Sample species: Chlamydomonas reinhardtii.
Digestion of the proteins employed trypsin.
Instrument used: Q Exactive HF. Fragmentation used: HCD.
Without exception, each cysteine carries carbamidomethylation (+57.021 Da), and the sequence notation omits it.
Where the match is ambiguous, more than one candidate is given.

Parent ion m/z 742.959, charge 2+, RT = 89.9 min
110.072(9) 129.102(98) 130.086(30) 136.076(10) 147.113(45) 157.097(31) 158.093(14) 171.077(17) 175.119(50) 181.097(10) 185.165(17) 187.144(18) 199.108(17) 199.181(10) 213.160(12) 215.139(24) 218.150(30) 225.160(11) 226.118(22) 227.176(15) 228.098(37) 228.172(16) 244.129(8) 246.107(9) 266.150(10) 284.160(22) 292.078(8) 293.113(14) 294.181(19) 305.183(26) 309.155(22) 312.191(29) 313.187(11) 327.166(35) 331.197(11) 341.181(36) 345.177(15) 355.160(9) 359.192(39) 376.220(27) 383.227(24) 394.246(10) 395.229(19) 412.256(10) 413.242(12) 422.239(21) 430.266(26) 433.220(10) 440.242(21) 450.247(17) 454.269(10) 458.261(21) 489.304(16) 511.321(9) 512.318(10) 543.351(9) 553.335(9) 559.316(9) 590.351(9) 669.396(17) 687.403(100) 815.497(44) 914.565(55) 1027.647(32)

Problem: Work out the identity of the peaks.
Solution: 147.113 y(1); 218.150 y(2); 305.183 y(3); 376.220 y(4); 489.304 y(5); 590.351 y(6); 687.403 y(7); 815.497 y(8); 914.565 y(9); 1027.647 y(10); 157.097 b(2); 244.129 b(3); 345.177 b(4); 458.261 b(5); 130.086 y(1)-NH3; 359.192 y(4)-NH3; 669.396 y(7)-H2O; 226.118 b(3)-H2O; 327.166 b(4)-H2O; 553.335 b(6)-H2O; 129.102 a(2); 430.266 a(5); 181.097 internal-PT-H2O; 185.165 internal-IV-CO; 187.144 internal-TL-CO; 199.108 internal-PT; 199.181 internal-LI-CO; 213.160 internal-IV; 215.139 internal-TL; 227.176 internal-LI; 228.098 internal-GST-H2O; 228.172 internal-VK; 246.107 internal-GST; 294.181 internal-PTI-H2O; 312.191 internal-PTI; 383.227 internal-PTIA

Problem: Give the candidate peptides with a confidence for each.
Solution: {"VGSTLIVKPTIASAK": 0.99}

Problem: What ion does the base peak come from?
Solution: The identity of the m/z 687.403 peak is y(7): the last 7 residues (PTIASAK), charge 1+.

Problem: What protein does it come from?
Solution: Uncharacterized protein (CHLRE_09g392867v5, A0A2K3DCH9), residues 3196 to 3210; it is shared, with other genes numbering 1.

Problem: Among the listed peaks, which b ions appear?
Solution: b2, b3, b4 and b5.

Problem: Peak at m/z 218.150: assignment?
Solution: That's y(2) at m/z 218.150, in other words the last 2 residues (AK), charge 1+.